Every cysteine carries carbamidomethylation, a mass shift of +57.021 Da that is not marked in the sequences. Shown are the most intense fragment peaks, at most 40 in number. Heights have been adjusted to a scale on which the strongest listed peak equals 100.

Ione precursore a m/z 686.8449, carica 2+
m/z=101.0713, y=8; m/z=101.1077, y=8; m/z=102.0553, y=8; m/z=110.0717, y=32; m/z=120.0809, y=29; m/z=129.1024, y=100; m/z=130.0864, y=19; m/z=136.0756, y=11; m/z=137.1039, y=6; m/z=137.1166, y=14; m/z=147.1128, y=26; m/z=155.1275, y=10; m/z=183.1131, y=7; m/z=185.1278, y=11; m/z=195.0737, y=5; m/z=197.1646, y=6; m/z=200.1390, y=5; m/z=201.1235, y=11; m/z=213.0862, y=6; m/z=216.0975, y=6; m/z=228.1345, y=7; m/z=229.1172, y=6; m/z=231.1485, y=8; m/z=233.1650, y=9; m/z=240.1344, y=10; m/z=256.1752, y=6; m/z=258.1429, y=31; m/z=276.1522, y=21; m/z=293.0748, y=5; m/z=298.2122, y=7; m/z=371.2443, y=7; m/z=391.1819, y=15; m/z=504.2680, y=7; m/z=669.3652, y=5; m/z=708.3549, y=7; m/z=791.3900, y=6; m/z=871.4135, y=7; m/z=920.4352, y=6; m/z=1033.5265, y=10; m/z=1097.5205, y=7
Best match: KFIEM(ox)GFIDEK - high, 99%
Elemental formula: C63H97N13O19S
Calculated mass: 1371.6744 Da
Error: +0.6 ppm
Cleavages seen: 5 of 10
Protein: Prolyl endopeptidase FAP (FAP, Q12884)
Location: 606-616
Ions assigned: 101.1077 a1; 102.0553 imm. E; 120.0809 imm. F; 129.1024 y1-H2O; 130.0864 y1-NH3; 147.1128 y1; 258.1429 y2-H2O; 276.1522 y2; 371.2443 b3-H2O; 391.1819 y3; 504.2680 y4; 708.3549 y6; 791.3900 y7-CH4SO; 920.4352 y8-CH4SO; 1097.5205 b9

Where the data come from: This one is from Homo sapiens. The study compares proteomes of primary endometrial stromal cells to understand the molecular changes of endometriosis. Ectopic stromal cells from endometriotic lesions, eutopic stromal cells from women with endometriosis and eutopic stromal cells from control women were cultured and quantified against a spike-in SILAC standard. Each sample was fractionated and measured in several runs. Conditions of this sample: material: eutopic endometrial stromal cells; method: SILAC spike-in standard, Q Exactive LC-MS/MS. Digested with trypsin. Note that fragmentation was by HCD.